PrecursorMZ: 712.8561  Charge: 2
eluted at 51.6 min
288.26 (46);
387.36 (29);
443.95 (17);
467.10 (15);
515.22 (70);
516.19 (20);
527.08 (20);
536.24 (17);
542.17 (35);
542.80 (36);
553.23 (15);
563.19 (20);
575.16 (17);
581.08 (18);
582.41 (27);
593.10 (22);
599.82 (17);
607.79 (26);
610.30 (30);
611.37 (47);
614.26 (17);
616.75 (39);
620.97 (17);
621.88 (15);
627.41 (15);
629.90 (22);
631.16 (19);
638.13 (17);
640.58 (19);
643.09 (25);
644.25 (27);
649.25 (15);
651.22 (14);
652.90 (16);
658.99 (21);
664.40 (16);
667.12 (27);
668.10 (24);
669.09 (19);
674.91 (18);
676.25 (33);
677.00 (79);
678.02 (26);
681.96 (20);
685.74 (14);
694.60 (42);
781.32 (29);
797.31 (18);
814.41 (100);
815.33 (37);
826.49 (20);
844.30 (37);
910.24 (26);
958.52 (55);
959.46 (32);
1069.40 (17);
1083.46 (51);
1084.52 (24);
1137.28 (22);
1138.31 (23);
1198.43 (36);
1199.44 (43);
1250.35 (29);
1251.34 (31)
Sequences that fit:
1. [-17.0265]-QVGAQNEAEQVLR, 99%
Modified residues: cyclisation to pyroglutamate on the N-terminus; Formula: C59H97N19O22; Monoisotopic mass: 1423.7056 Da; Mass error: -5.5 ppm; Cleavages seen: 8 of 12; Protein: Heme biosynthesis protein (PP_0189, Q88RE2); Protein's organism: Pseudomonas putida; Measured neutral mass: 1423.698 Da
Assigned peaks: 288.26 (y2), 387.36 (y3), 515.22 (y4), 644.25 (y5), 844.30 (y7), 958.52 (y8), 607.79 (y11++), 467.10 (b5), 581.08 (b6), 781.32 (b8), 910.24 (b9), 1137.28 (b11), 1250.35 (b12), 1069.40 (y9-NH3), 563.19 (b6-H2O), 516.19 (y4 iso1), 959.46 (y8 iso1)

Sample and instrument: Sample organism: Pseudomonas putida KT2440. Experimental condition: strain: KT2440; material: PHA granules; medium: M63 nitrogen-limited minimal medium with 15 mM sodium octanoate; time: 24 hours; extract: glycerol gradient granule isolation. Proteolysis was carried out with trypsin. MS/MS on LTQ Orbitrap Velos, fragmentation by CID. Fragment masses are of low resolution, good to about 0.5 m/z.